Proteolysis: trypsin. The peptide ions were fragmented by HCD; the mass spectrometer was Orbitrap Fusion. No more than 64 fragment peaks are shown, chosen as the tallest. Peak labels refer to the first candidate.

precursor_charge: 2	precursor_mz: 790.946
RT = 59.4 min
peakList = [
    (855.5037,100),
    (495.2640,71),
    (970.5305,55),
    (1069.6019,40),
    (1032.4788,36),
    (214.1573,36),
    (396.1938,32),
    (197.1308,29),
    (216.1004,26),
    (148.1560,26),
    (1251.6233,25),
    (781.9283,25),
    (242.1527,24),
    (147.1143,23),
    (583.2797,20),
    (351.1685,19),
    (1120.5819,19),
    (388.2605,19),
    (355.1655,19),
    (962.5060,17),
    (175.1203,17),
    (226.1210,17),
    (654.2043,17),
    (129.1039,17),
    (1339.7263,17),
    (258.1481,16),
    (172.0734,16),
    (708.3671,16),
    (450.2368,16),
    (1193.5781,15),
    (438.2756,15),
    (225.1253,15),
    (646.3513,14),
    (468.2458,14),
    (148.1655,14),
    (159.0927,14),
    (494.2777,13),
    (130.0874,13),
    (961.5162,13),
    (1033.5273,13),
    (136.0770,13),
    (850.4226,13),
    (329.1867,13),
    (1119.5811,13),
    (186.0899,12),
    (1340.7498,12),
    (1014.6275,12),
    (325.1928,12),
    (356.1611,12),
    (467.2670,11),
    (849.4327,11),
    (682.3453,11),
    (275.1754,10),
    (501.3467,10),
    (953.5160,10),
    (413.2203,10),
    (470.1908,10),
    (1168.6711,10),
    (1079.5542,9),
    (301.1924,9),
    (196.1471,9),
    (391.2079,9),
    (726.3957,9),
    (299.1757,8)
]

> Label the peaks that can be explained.
129.1039 y1-H2O, 130.0874 y1-NH3, 147.1143 y1, 172.0734 internal GN, 214.1573 a2, 225.1253 b2-NH3, 226.1210 internal PQ, 242.1527 b2, 258.1481 y2-NH3, 275.1754 y2, 299.1757 b3, 355.1655 internal PQE, 388.2605 y3, 396.1938 b4-NH3, 413.2203 b4, 470.1908 internal DPQE, 494.2777 b5-H2O, 495.2640 b5-NH3, 501.3467 y4, 708.3671 b7-H2O, 726.3957 b7, 855.5037 y7, 953.5160 y8-NH3, 970.5305 y8, 1069.6019 y9, 1168.6711 y10, 1339.7263 y12

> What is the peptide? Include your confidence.
QLGNVVDPQEIIQK
Conf.: near certain

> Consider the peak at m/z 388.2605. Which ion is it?
m/z 388.2605 is y3: the last 3 residues (IQK), charge 1+.

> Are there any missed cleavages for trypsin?
No.

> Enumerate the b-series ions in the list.
b2, b3, b4 and b7.